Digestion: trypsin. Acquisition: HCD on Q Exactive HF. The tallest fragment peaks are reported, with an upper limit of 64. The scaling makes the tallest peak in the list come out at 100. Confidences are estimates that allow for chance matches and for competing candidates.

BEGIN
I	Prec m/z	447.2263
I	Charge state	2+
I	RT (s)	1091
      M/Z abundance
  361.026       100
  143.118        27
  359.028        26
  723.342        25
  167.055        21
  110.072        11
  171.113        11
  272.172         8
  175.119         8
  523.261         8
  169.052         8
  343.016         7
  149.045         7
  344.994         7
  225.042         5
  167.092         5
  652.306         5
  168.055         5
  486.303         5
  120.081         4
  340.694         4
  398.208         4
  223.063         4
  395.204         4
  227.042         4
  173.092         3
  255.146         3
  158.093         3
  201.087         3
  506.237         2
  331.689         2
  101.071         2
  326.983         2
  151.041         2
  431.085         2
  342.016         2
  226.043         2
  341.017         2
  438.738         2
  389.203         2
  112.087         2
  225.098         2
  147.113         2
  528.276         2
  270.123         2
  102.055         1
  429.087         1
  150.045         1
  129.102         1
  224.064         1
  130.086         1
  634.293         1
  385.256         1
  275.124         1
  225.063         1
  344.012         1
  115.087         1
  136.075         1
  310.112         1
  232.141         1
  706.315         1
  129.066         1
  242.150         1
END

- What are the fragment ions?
  175.119 (y1 +R), 395.204 (y3 +GY), 523.261 (y4 +Q), 652.306 (y5 +E), 723.342 (y6 +A), 171.113 (b2 +AV), 242.150 (b3 +A), 158.093 (y1-NH3), 506.237 (y4-NH3), 634.293 (y5-H2O), 706.315 (y6-NH3), 143.118 (a2), 101.071 (imm. Q), 102.055 (imm. E), 112.087 (imm. R-NH3), 136.075 (imm. Y)

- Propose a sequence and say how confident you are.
  AVAEQGYR
Conf.: 0.99
Next best: none

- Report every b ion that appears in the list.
  b2 and b3.

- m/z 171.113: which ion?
  The peak at m/z 171.113 comes from b2, that is, the first 2 residues (AV), charge 1+.